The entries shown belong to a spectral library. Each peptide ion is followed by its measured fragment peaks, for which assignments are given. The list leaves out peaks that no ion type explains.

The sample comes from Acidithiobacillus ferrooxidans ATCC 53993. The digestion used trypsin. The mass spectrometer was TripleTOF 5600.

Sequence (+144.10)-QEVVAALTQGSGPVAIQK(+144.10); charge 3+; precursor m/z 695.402
145.110 25 cleaved tag
291.215 57 y1
419.271 57 y2
473.287 28 a3
501.278 67 b3
532.358 25 y3
600.347 87 b4
603.394 39 y4
671.380 100 b5
742.423 85 b6
783.472 16 y15-H2O²⁺
799.509 22 y6
943.556 19 y8
Confidence in the match: secure, 99%

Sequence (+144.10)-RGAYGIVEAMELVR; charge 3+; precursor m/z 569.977
175.119 27 y1
229.120 12 int(VE)
257.157 9 y2-NH3
261.087 16 int(ME)
274.183 11 y2
315.171 11 y5-H2O²⁺
325.179 13 b5²⁺
387.269 22 y3
412.234 17 b3-NH3
516.314 16 y4
531.302 13 b9²⁺
564.336 14 a4
575.302 10 b4-NH3
592.327 24 b4
621.352 24 a5
647.349 41 y5
649.355 100 b5
718.393 50 y6
734.438 13 a6
762.431 49 b6
829.409 20 y7-H2O
833.504 16 a7
847.431 59 y7
861.497 14 b7
946.505 27 y8
962.546 12 a8
990.551 10 b8
Confidence in the match: secure, 99%

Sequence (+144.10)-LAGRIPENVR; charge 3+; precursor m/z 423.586
112.088 10 imm. R-NH3
145.111 20 cleaved tag
158.094 8 y1-NH3
175.120 23 y1
199.107 7 int(PE-CO)
227.103 16 int(PE)
230.199 11 a1
244.093 6 int(EN)
258.195 16 b1
274.188 8 y2
285.167 12 int(AGR)
329.230 7 b2
341.147 32 int(PEN)
371.209 13 y3-NH3
386.252 12 b3
388.229 22 y3
398.251 23 int(AGRI)
499.265 10 y4-H2O
517.268 25 y4
525.325 46 b4-NH3
542.349 21 b4
597.300 16 y5-NH3
614.324 100 y5
638.410 10 b5-NH3
655.438 6 b5
727.405 24 y6
881.528 18 b7
923.509 18 y8-NH3
994.549 22 y9-NH3
995.588 12 b8
1011.557 16 y9
1268.750 30 p
Confidence in the match: secure, 99%

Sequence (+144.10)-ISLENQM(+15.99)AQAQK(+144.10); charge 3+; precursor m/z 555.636
102.056 16 imm. E
145.111 43 cleaved tag
230.201 22 a1
258.198 15 b1
291.220 94 y1
327.220 17 b2-H2O
330.172 19 int(SLE)
345.234 33 b2
401.267 28 y2-H2O
402.248 33 y2-NH3
430.314 28 a3
440.304 33 b3-H2O
458.314 65 b3
490.312 60 y3
587.360 100 b4
618.366 27 y4
689.416 44 y5
701.405 60 b5
812.419 19 b6-NH3
829.461 20 b6
Confidence in the match: secure, 99%